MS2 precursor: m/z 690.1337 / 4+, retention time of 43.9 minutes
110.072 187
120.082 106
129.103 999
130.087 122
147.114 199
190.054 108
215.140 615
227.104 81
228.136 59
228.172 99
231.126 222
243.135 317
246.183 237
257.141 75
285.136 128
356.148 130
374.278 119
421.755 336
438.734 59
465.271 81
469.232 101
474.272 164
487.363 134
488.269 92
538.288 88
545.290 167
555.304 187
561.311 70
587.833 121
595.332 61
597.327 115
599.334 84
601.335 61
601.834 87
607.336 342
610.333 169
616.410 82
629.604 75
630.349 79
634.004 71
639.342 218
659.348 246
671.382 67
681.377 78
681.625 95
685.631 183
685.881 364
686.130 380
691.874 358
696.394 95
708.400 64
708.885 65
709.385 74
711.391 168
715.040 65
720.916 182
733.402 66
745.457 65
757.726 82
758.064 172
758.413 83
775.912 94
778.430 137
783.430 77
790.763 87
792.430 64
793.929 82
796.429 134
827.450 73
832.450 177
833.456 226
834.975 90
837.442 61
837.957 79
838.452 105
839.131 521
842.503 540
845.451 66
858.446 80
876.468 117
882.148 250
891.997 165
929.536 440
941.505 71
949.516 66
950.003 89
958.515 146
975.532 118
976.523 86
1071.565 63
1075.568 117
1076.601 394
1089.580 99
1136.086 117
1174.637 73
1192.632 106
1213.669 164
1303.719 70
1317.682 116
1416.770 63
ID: LEKDRFSVNLDVKHFSPEELKVK - high, 99%
Modifications: none; Error: +7.1 ppm; Source protein: Alpha-crystallin B chain (CRYAB, P02511); Precursor neutral mass: 2756.506 Da; Stretches of unproven order: D4-S7
Marked peaks:
- 147.114: y1
- 246.183: y2
- 374.278: y3
- 487.363: y4
- 616.410: y5
- 745.457: y6
- 842.503: y7
- 421.755: y7++
- 929.536: y8
- 465.271: y8++
- 1076.601: y9
- 1213.669: y10
- 607.336: y10++
- 671.382: y11++
- 720.916: y12++
- 778.430: y13++
- 834.975: y14++
- 891.997: y15++
- 796.429: y20+++
- 839.131: y21+++
- 629.604: y21++++
- 882.148: y22+++
- 243.135: b2
- 876.468: b7
- 438.734: b7++
- 975.532: b8
- 488.269: b8++
- 1089.580: b9
- 545.290: b9++
- 601.834: b10++
- 1317.682: b11
- 659.348: b11++
- 1416.770: b12
- 708.885: b12++
- 561.311: b14+++
- 610.333: b15+++
- 958.515: b16++
- 639.342: b16+++
- 1071.565: b18++
- 1136.086: b19++
- 757.726: b19+++
- 1192.632: b20++
- 129.103: y1-H2O
- 130.087: y1-NH3
- 228.172: y2-H2O
- 976.523: y17-NH3++
- 469.232: b4-NH3
- 858.446: b7-H2O
- 832.450: b14-H2O++
- 949.516: b16-H2O++
- 950.003: b16-NH3++
- 215.140: a2
- 685.631: p-H2O++++
- 685.881: p-NH3++++
- 227.104: internal PE
- 228.136: internal NL
- 257.141: internal HF-CO
- 285.136: internal HF
- 356.148: internal PEE
- 597.327: internal PEELK
- 696.394: internal PEELKV
- 110.072: immonium H
- 120.082: immonium F
- 686.130: p-NH3++++ iso1
- 709.385: b12++ iso1
- 758.064: b19+++ iso1

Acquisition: The specimen is from Homo sapiens. Protein cleavage by trypsin. Note that fragmentation was by HCD.